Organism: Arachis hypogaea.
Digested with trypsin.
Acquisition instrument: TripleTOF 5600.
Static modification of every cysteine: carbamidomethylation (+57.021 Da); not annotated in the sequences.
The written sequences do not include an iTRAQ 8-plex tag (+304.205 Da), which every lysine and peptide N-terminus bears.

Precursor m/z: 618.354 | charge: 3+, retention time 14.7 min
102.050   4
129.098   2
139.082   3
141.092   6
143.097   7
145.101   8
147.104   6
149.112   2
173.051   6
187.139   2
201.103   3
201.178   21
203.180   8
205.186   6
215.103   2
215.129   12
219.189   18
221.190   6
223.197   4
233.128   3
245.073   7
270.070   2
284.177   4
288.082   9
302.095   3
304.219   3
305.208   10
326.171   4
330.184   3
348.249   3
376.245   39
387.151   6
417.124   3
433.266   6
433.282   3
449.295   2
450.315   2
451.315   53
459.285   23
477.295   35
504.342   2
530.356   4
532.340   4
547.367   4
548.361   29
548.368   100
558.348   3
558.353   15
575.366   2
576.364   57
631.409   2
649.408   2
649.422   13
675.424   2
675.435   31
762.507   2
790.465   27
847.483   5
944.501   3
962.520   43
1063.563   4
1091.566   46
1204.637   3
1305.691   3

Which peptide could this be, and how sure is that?
- ATVVDGDELTPK (prob. 99%)

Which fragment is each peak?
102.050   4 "unassigned"
129.098   2 "unassigned"
139.082   3 "unassigned"
141.092   6 "unassigned"
143.097   7 "unassigned"
145.101   8 "unassigned"
147.104   6 "unassigned"
149.112   2 "unassigned"
173.051   6 "unassigned"
187.139   2 "unassigned"
201.103   3 "unassigned"
201.178   21 "unassigned"
203.180   8 "unassigned"
205.186   6 "unassigned"
215.103   2 "internal VD"
215.129   12 "unassigned"
219.189   18 "unassigned"
221.190   6 "unassigned"
223.197   4 "unassigned"
233.128   3 "unassigned"
245.073   7 "unassigned"
270.070   2 "unassigned"
284.177   4 "unassigned"
288.082   9 "internal DGD"
302.095   3 "unassigned"
304.219   3 "unassigned"
305.208   10 "unassigned"
326.171   4 "unassigned"
330.184   3 "unassigned"
348.249   3 "a1"
376.245   39 "b1"
387.151   6 "internal VDGD"
417.124   3 "internal DGDE"
433.266   6 "unassigned"
433.282   3 "unassigned"
449.295   2 "a2"
450.315   2 "unassigned"
451.315   53 "y1"
459.285   23 "b2-18"
477.295   35 "b2"
504.342   2 "unassigned"
530.356   4 "unassigned"
532.340   4 "unassigned"
547.367   4 "unassigned"
548.361   29 "unassigned"
548.368   100 "y2"
558.348   3 "unassigned"
558.353   15 "b3-18"
575.366   2 "unassigned"
576.364   57 "b3"
631.409   2 "y3-18"
649.408   2 "unassigned"
649.422   13 "y3"
675.424   2 "unassigned"
675.435   31 "b4"
762.507   2 "y4"
790.465   27 "b5"
847.483   5 "b6"
944.501   3 "b7-18"
962.520   43 "b7"
1063.563   4 "a8"
1091.566   46 "b8"
1204.637   3 "b9"
1305.691   3 "b10"